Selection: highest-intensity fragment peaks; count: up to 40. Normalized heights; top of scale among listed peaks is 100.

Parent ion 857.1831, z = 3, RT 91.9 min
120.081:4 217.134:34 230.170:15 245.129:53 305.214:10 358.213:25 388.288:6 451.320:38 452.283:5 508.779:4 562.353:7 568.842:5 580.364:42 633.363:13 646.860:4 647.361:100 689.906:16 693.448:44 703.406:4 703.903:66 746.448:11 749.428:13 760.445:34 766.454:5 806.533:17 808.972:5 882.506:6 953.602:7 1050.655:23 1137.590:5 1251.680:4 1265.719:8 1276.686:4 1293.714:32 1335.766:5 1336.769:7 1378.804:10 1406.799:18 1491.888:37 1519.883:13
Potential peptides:
* (tmtpro)-FSARPSTIELIPFIIEK(tmtpro) - very strong, 99%
Calculated mass: 2568.5176 Da
Error: +3.8 ppm
Cleavages seen: 10 of 16
From protein: 2-hydroxyacyl-CoA lyase 1 (Hacl1, Q9QXE0)
Location: 140-156
Neutral mass: 2568.527 Da
Order not fixed by the main ion series: S2-R4, P5-E9
Assigned peaks:
647.36 b9++
703.90 b10++
245.13 int PF
693.45 y3
580.36 y2
451.32 y1
1491.89 a11
760.45 b11++
217.13 int PF-CO
1293.71 b9
358.21 int IPF
1050.66 y6
1406.80 b10
806.53 y4
749.43 b4-NH3
1519.88 b11
1378.80 a10
305.21 tag ion
1265.72 a9
562.35 y2-H2O
953.60 y5
882.51 b13++
808.97 b12++
452.28 b1
766.45 b4
1276.69 b9-NH3
120.08 Imm-F

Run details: The sample originates from Mus musculus. Sample conditions: run type: fraction series; material: liver; fraction: 15. Digestion was done with trypsin. The peptide ions were fragmented by HCD; the mass spectrometer was Orbitrap Exploris 480.